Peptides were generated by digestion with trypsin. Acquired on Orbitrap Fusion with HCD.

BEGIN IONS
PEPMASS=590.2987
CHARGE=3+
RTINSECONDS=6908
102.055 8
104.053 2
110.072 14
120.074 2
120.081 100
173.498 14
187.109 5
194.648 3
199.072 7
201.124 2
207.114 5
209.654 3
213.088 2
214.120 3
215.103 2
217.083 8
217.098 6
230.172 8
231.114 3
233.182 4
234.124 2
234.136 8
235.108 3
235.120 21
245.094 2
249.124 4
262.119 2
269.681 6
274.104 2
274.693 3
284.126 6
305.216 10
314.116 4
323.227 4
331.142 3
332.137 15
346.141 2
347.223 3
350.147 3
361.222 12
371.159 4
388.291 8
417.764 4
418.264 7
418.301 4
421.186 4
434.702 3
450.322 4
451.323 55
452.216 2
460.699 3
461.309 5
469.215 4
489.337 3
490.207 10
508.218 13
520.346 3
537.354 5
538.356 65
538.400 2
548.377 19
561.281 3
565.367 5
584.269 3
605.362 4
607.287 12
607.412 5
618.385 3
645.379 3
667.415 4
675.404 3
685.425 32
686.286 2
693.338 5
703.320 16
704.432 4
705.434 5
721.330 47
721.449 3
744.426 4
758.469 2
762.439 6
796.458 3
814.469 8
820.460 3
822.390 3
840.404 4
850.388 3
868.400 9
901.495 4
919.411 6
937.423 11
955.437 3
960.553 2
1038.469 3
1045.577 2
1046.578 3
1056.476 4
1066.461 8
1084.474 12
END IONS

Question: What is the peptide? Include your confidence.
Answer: {"HPDASVNFSEFSK(+304.21)": "very strong"}

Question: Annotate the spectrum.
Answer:
451.323: y1
538.356: y2
269.681: y2(2+)
685.425: y3
814.469: y4
901.495: y5
235.120: b2
350.147: b3
421.186: b4
508.218: b5
607.287: b6
721.330: b7
868.400: b8
434.702: b8(2+)
955.437: b9
1084.474: b10
520.346: y2-18
667.415: y3-18
796.458: y4-18
332.137: b3-18
490.207: b5-18
703.320: b7-18
850.388: b8-18
937.423: b9-18
469.215: b9-18(2+)
1066.461: b10-18
693.338: a7
840.404: a8
1056.476: a10
187.109: internal SV
199.072: internal SE-18
207.114: internal FS-28
213.088: internal PD
214.120: internal VN
217.083: internal SE
217.098: internal FS-18
234.124: internal NF-28
235.108: internal FS
262.119: internal NF
274.104: internal DAS
284.126: internal PDA
371.159: internal PDAS
584.269: internal PDASVN
102.055: immonium E
110.072: immonium H
120.081: immonium F
305.216: tag ion

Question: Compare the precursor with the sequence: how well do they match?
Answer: By calculation the m/z is 590.2990, which means an error of -0.6 ppm.

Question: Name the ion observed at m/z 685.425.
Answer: m/z 685.425 is due to y3, that is, the last 3 residues (FSK), charge 1+.

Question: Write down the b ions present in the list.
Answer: b2, b3, b4, b5, b6, b7, b8, b9 and b10.

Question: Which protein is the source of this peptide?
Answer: High mobility group protein B1 (Hmgb1, P63158), residues 31 to 43 (shared; other genes: 1).